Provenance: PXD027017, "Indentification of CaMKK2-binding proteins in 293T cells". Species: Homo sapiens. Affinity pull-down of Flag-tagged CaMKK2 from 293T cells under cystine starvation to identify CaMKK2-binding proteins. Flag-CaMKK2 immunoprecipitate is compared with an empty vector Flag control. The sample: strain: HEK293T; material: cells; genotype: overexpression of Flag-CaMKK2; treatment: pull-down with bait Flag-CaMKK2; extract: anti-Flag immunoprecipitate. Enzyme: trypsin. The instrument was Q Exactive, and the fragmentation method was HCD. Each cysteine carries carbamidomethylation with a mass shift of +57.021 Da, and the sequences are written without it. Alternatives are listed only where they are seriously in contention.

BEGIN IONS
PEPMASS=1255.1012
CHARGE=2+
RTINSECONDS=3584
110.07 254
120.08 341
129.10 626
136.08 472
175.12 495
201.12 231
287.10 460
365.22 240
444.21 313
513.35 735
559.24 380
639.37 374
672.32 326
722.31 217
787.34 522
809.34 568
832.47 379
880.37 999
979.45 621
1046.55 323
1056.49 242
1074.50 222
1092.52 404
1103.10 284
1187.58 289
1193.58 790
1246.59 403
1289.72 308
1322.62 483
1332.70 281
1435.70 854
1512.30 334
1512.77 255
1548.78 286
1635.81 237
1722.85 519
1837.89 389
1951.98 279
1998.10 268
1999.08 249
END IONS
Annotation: [(175.12, "y1"), (201.12, "internal-SI"), (444.21, "b4"), (559.24, "b5"), (672.32, "b6"), (722.31, "y5"), (787.34, "b7"), (809.34, "y6"), (880.37, "y7"), (979.45, "y8"), (1056.49, "b10-H2O"), (1074.50, "b10"), (1092.52, "y9"), (1187.58, "b11"), (1193.58, "y10"), (1246.59, "prec-NH3²⁺"), (1322.62, "y11"), (1435.70, "y12"), (1548.78, "y13"), (1635.81, "y14"), (1722.85, "y15"), (1837.89, "y16")]
Putative peptide: KAEDDIDSSILETLVASCCNLR (confidence 0.99)
Modifications: only the fixed ones
Formula: C102H173N29O40S2
Monoisotopic mass: 2508.1836 Da
Share of listed intensity explained: 60%
From protein: F-box/LRR-repeat protein 18 (FBXL18, Q96ME1)
Order taken from the database: K1-D4, C18-L21